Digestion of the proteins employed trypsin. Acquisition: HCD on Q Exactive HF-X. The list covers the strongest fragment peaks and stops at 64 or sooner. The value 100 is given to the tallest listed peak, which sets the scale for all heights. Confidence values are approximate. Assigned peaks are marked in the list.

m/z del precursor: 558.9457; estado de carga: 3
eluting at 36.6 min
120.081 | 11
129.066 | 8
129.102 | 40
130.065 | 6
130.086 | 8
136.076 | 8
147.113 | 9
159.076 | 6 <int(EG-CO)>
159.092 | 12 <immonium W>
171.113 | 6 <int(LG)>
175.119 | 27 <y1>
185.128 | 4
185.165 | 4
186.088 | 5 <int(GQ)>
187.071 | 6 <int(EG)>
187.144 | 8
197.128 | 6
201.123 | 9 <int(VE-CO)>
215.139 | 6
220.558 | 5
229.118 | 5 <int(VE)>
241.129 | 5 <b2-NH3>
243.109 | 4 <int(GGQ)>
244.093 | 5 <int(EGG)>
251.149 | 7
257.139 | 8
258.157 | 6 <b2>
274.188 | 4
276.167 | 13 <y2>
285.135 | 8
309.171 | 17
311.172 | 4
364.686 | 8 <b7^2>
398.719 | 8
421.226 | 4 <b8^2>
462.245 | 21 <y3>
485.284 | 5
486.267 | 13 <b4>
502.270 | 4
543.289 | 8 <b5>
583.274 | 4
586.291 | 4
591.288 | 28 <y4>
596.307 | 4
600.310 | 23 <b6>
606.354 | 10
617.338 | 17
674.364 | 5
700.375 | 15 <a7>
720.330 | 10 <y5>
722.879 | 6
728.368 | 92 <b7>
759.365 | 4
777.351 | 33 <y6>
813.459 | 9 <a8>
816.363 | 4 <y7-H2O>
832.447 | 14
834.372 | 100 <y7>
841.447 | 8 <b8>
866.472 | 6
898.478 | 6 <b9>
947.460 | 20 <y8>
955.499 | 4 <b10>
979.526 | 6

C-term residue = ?
R, arginine.

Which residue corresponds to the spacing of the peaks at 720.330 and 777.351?
The separation is 57.021, consistent with glycine (G) at residue mass 57.021.

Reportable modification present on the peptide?
No, nothing to report.

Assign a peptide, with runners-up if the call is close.
TRVEGGQLGGEEWTR (prob. 99%)

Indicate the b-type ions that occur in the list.
b2, b4, b5, b6, b7, b8, b9 and b10.

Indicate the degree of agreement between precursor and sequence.
Compared with the calculated m/z (558.9447), the error amounts to +1.9 ppm.